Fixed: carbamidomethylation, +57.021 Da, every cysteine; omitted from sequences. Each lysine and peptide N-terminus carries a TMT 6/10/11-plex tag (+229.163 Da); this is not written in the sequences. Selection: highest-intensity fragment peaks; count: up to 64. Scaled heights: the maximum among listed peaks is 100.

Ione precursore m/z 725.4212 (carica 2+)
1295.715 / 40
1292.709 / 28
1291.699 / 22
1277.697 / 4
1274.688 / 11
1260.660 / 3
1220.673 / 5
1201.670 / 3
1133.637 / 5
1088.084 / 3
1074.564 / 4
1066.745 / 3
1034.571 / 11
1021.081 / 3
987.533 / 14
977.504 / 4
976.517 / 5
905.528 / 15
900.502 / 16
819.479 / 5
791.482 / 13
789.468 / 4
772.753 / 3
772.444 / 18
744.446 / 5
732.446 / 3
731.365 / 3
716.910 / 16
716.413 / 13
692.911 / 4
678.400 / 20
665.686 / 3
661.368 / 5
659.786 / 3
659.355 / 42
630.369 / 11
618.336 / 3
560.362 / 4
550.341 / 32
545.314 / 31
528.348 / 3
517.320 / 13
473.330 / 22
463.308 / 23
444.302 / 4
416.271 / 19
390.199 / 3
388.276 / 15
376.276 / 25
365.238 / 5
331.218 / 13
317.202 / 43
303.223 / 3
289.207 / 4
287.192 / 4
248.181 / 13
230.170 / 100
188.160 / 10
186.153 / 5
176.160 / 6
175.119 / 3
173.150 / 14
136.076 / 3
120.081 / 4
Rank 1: SVENLQSSK
Probability: 99%
PTMs: only the fixed ones; Chemical formula: C56[13C]8H110N14[15N]2O21; Calculated monoisotopic mass: 1448.8241 Da; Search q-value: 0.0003; Source protein: Nitric oxide synthase 3 (NOS3, P29474); Location: 765-773; Neutral mass: 1448.828 Da; Stretches of unproven order: none
Ion assignments: {"376.276": "y1", "463.308": "y2", "550.341": "y3", "678.400": "y4", "791.482": "y5", "905.528": "y6", "1034.571": "y7", "1133.637": "y8", "317.202": "b1", "416.271": "b2", "545.314": "b3", "659.355": "b4", "772.444": "b5", "900.502": "b6", "987.533": "b7", "1074.564": "b8", "661.368": "y4-NH3", "289.207": "a1", "388.276": "a2", "517.320": "a3", "744.446": "a5", "716.413": "p-H2O^2", "716.910": "p-NH3^2", "230.170": "intact tag"}

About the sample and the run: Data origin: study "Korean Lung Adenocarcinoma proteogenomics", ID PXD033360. Sample source (organism): Homo sapiens. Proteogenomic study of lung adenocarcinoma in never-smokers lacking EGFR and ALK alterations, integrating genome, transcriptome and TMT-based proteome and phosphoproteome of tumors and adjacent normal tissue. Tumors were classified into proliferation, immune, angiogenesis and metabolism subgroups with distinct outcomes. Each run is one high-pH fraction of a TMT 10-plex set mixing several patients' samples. Recorded for this sample: material: lung tissue; clinical group: never-smoker lung adenocarcinoma without EGFR or ALK alteration; extract: tryptic peptides, high-pH reversed-phase fraction, global proteome; fraction: 18. Digestion was done with trypsin. Spectra were recorded on Q Exactive using HCD fragmentation.